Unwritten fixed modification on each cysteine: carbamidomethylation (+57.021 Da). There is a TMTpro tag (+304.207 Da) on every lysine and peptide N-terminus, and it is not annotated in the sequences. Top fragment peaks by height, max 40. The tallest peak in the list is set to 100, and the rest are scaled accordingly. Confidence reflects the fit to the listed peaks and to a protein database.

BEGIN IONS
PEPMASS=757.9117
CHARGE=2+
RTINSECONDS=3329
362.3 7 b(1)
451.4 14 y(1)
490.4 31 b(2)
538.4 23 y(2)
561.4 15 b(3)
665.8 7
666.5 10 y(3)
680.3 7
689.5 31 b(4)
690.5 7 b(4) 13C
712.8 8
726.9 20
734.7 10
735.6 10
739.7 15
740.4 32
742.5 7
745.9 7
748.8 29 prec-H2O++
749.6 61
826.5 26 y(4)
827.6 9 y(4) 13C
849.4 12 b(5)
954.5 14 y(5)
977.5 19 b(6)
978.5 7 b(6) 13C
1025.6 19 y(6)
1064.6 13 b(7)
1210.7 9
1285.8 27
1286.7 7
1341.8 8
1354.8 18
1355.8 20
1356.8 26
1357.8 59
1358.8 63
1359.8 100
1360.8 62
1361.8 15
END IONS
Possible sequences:
* GQAQCQSK (near certain)
Modifications: only the fixed ones; Elemental formula: C50[13C]14H109N15[15N]4O20S; Precursor error: -5.3 ppm; Explained intensity: 32%; Bonds covered: 7 of 7; Protein: Keratinocyte proline-rich protein (KPRP, Q5T749); Organism: Homo sapiens; Measured neutral mass: 1513.809 Da

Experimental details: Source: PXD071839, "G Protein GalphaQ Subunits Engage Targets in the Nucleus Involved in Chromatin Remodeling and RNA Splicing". Species sampled: Homo sapiens. Experimental condition: strain: HEK293A; material: cells; extract: streptavidin pulldown of biotinylated proteins; multiplexed conditions: Galphaq(Q209L)-TurboID, Galphaq(wild type)-TurboID, TurboID-CaaX control. Digestion enzyme: trypsin. Peptides were fragmented with CID and the spectra were recorded on Orbitrap Fusion. Fragment tolerance: 0.5 m/z.